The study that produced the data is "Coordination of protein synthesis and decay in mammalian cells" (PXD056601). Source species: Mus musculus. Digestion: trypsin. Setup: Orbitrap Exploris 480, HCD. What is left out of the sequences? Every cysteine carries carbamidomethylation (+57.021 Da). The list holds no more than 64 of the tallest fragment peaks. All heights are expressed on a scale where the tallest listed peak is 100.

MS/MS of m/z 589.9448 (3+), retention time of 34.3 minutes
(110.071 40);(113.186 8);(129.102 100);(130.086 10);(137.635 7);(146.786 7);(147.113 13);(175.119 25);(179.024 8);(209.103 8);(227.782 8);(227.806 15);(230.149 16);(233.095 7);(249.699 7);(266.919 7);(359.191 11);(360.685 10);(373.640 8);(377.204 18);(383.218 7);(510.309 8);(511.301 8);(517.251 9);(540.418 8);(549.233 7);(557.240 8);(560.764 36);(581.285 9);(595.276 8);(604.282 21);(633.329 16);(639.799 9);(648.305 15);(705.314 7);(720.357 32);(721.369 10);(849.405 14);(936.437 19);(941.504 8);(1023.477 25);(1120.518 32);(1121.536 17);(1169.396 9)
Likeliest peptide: TKEMASPSSESNESKR
ID confidence: very high, 99%
Mass error: +1.2 ppm
Explained intensity: 44%
Bonds covered: 11 of 15
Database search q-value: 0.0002
Protein: SEC23-interacting protein (Sec23ip, Q6NZC7)
Location: 730-745
Precursor neutral mass: 1766.813 Da
Assignments: y1 175.119 | b2 230.149 | b3 359.191 | y6²⁺ 360.685 | y10²⁺ 560.764 | y11-H2O²⁺ 595.276 | y11²⁺ 604.282 | y5 633.329 | y12²⁺ 639.799 | b6 648.305 | y13²⁺ 705.314 | y6 720.357 | y7 849.405 | y8 936.437 | y9 1023.477 | y10 1120.518